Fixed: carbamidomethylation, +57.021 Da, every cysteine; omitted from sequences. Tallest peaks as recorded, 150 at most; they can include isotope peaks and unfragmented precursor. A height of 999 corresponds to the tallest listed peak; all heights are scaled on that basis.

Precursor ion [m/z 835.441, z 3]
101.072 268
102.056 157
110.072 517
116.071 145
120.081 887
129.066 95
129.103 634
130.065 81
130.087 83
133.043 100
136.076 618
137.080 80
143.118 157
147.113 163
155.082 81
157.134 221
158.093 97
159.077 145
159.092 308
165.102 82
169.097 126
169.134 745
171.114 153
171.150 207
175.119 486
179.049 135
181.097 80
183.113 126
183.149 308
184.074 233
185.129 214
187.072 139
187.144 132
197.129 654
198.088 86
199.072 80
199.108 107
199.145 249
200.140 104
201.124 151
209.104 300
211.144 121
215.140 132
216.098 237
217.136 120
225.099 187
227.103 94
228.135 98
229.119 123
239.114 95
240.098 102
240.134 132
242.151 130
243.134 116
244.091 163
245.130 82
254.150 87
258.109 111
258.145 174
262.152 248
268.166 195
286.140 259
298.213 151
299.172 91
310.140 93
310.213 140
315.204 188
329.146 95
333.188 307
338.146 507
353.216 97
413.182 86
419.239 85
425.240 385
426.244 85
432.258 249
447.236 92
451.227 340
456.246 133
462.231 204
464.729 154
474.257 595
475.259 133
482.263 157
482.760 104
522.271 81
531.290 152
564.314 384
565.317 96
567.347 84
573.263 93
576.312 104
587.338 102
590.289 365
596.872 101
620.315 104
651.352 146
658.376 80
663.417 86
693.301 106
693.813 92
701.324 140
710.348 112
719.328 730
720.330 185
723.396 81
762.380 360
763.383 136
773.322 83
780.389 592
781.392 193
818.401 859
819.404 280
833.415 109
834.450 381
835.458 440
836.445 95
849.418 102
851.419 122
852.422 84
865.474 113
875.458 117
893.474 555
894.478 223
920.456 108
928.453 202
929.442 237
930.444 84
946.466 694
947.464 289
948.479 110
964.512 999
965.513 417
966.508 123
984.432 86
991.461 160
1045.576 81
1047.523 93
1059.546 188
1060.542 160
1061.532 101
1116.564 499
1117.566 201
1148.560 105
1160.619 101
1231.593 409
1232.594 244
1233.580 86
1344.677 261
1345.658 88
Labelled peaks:
175.119 → y1
262.152 → y2
333.188 → y3
462.231 → y4
590.289 → y5
719.328 → y6
818.401 → y7
946.466 → y8
1059.546 → y9
1116.564 → y10
1231.593 → y11
1344.677 → y12
209.104 → b2
338.146 → b3
451.227 → b4
564.314 → b5
651.352 → b6
780.389 → b7
893.474 → b8
447.236 → b8^2+
964.512 → b9
531.290 → b10^2+
158.093 → y1-17
573.263 → y5-17
701.324 → y6-18
928.453 → y8-18
464.729 → y8-18^2+
762.380 → b7-18
875.458 → b8-18
865.474 → a8
143.118 → GL-28 internal
157.134 → LA-28 internal
159.077 → AS internal
169.097 → AP internal
169.134 → PV-28 internal
171.114 → GL internal
183.113 → LS-18 internal
185.129 → LA internal
197.129 → PV internal
200.140 → QV-28 internal
201.124 → LS internal
215.140 → EI-28 internal
228.135 → QV internal
229.119 → ID internal
240.098 → EQ-18 internal
242.151 → LQ internal
243.134 → EI internal
258.109 → EQ internal
268.166 → APV internal
286.140 → IDG internal
299.172 → GLQ internal
310.213 → PVI internal
329.146 → QEA internal
425.240 → PVID internal
482.263 → PVIDG internal
101.072 → immonium Q
102.056 → immonium E
110.072 → immonium H
426.244 → PVID internal isotope
565.317 → b5 isotope
720.330 → y6 isotope
763.383 → b7-18 isotope
781.392 → b7 isotope
819.404 → y7 isotope
894.478 → b8 isotope
947.464 → y8 isotope
965.513 → b9 isotope
966.508 → b9 2nd isotope
1060.542 → y9 isotope
1117.566 → y10 isotope
1232.594 → y11 isotope
Candidate peptides: {"AHEILSELAPVIDGLQVEQEASR": "high"}
Mods: none; Theoretical neutral mass: 2503.2918 Da; Backbone bonds with an ion: 21 of 22; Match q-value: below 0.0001; Species: Neurospora crassa; Neutral mass: 2503.301 Da; Residues the ladder does not order: A1-H2

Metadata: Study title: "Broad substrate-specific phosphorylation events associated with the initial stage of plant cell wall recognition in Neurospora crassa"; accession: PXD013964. The specimen is from Neurospora crassa. Experimental condition: strain: FGSC 2489; genotype: wild type; medium: Vogel's salts, pre-grown on 2% sucrose; treatment: D-galacturonic acid + L-rhamnose; dose: 1 mM each; time: 2 minute. Protease: trypsin. The spectra were recorded on Q Exactive.